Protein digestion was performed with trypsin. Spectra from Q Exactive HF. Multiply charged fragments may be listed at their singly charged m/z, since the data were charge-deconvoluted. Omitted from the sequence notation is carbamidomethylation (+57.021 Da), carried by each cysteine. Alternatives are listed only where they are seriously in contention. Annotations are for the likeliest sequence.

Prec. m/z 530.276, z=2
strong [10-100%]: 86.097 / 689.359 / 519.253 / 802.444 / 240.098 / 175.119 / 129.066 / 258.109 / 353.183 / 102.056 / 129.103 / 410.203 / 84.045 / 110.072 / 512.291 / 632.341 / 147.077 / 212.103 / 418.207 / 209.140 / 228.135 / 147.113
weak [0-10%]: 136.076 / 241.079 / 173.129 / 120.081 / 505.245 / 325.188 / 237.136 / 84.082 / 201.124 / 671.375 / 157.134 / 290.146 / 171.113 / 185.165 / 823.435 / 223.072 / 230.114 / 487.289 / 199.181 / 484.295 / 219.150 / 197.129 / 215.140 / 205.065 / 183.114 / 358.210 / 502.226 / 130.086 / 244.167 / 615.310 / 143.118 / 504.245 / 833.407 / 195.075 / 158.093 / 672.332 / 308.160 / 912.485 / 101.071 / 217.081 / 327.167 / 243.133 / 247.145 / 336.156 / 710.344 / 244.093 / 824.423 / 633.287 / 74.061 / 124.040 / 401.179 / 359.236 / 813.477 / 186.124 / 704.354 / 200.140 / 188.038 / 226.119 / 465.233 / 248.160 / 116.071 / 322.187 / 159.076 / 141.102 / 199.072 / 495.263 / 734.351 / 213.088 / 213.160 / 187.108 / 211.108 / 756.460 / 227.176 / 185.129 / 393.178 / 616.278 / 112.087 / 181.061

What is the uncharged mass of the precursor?
1058.537 Da = 2 × (m/z − 1.00728).

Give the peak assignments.
- 175.119: y1 +R
- 290.146: y2 +D
- 418.207: y3 +Q
- 519.253: y4 +T
- 632.341: y5 +L
- 689.359: y6 +G
- 802.444: y7 +L
- 258.109: b2 +EQ
- 158.093: y1-NH3
- 401.179: y3-NH3
- 502.226: y4-NH3
- 615.310: y5-NH3
- 308.160: y5-NH3^2
- 672.332: y6-NH3
- 912.485: y8-H2O
- 240.098: b2-H2O
- 241.079: b2-NH3
- 353.183: b3-H2O
- 410.203: b4-H2O
- 102.056: a1
- 230.114: a2
- 143.118: int LG-CO
- 171.113: int LG
- 197.129: int LT-H2O
- 215.140: int LT
- 244.093: int QD
- 74.061: imm T
- 84.045: imm E-H2O
- 86.097: imm L/I
- 101.071: imm Q
- 112.087: imm R-NH3

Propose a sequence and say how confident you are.
EQLGLTQDR
Estimated probability: 99%
Not ruled out: none

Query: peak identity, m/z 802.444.
Peak m/z 802.444 -> y7: the last 7 residues (LGLTQDR), charge 1+.

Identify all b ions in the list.
b2.

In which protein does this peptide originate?
Pyruvate carboxylase (SMACR_05967, A0A8S8ZUM7), residues 345 to 353.

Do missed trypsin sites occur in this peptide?
No missed cleavages.